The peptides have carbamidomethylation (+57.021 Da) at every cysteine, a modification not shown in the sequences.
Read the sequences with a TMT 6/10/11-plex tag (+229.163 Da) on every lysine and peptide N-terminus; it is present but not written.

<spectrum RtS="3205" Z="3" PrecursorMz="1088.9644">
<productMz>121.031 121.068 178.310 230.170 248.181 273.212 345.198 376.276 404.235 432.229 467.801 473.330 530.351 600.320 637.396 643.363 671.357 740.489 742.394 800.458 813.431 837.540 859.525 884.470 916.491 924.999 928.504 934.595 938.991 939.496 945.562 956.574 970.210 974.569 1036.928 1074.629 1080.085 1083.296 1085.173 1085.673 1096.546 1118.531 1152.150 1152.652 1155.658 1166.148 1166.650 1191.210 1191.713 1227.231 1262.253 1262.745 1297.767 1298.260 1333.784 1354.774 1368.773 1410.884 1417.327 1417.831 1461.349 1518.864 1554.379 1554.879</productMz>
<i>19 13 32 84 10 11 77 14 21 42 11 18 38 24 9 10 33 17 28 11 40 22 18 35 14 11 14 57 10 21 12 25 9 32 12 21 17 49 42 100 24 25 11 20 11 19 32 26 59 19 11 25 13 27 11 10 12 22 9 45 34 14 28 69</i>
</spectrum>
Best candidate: DSPAAAAAPDGATATKPKPPPIGPK with a sodium ion in place of a proton (+21.982 Da) (unlocalised) - very likely, 90%
What each peak is: tag ion 230.170, b1 345.198, y1 376.276, a2 404.235, b2 432.229, y7²⁺ 467.801, y2 473.330, y3 530.351, b4 600.320, a5 643.363, b5 671.357, y5 740.489, b6 742.394, b7 813.431, y6 837.540, b8 884.470, y7 934.595, b16²⁺ 938.991, b16²⁺ isotope 939.496, precursor-NH3³⁺ 1083.296, b10 1118.531, b18²⁺ 1166.148, b18²⁺ isotope 1166.650, y17²⁺ 1191.210, y17²⁺ isotope 1191.713, y19²⁺ 1262.253, y19²⁺ isotope 1262.745, y20²⁺ 1297.767, y20²⁺ isotope 1298.260, y23²⁺ 1417.327

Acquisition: The sample comes from Arabidopsis thaliana. Enzymatic digestion was performed using trypsin. Mass spectrometer Orbitrap Fusion Lumos, fragmentation HCD.